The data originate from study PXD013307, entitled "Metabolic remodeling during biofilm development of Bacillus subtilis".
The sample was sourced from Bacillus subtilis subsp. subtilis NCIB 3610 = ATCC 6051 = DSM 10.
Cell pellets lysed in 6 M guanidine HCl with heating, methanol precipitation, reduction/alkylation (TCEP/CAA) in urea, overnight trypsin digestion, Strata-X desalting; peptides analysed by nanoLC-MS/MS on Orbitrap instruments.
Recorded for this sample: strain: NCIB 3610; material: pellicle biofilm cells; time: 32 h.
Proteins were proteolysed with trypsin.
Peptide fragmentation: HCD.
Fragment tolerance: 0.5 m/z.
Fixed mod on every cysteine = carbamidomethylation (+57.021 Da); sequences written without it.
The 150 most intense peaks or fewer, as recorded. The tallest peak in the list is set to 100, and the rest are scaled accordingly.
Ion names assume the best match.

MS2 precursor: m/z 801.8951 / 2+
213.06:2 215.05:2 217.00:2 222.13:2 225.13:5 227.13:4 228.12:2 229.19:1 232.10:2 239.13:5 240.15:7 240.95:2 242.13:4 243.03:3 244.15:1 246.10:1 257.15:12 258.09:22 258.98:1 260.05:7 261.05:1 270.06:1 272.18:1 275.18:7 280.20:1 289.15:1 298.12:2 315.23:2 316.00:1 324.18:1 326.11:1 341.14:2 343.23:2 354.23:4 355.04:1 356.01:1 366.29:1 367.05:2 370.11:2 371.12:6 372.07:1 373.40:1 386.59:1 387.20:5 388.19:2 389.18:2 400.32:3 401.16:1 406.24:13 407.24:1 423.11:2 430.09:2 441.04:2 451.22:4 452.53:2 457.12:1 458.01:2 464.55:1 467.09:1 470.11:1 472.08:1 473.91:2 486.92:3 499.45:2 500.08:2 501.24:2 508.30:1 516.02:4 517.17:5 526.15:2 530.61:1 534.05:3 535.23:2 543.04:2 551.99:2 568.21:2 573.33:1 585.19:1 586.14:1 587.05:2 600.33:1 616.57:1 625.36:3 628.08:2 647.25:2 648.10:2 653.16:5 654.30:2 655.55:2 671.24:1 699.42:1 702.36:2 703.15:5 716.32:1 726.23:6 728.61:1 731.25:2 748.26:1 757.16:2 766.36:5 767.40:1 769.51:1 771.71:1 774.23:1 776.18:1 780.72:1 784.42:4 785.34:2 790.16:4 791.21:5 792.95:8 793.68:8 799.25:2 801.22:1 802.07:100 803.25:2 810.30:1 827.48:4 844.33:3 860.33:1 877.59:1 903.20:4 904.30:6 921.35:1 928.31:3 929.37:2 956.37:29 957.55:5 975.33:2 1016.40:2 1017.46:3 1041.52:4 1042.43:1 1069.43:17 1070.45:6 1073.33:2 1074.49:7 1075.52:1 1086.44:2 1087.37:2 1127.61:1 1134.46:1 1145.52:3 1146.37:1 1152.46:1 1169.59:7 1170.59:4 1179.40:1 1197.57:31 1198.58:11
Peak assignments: 275.18 is y2; 406.24 is y3; 647.25 is y5; 625.36 is y10(2+); 225.13 is b2; 354.23 is b3; 726.23 is b6; 827.48 is b7; 956.37 is b8; 1069.43 is b9; 1197.57 is b10; 257.15 is y2-18; 258.09 is y2-17; 1145.52 is y9-17; 423.11 is b4-18; 810.30 is b7-17; 326.11 is a3; 1041.52 is a9; 1169.59 is a10; 792.95 is parent-18(2+); 355.04 is b3 isotope; 407.24 is y3 isotope; 957.55 is b8 isotope; 1070.45 is b9 isotope; 1146.37 is y9-17 isotope; 1198.58 is b10 isotope
Best match: (-17.03)-QIESERTELQMQK
Estimated confidence: 0.99
Molecular formula: C66H111N19O25S; Calculated mass: 1601.7719 Da; Bond coverage: 8 of 12; Observed mass: 1601.776 Da; Stretches of unproven order: Q1-I2, S4-R6, Q12-K13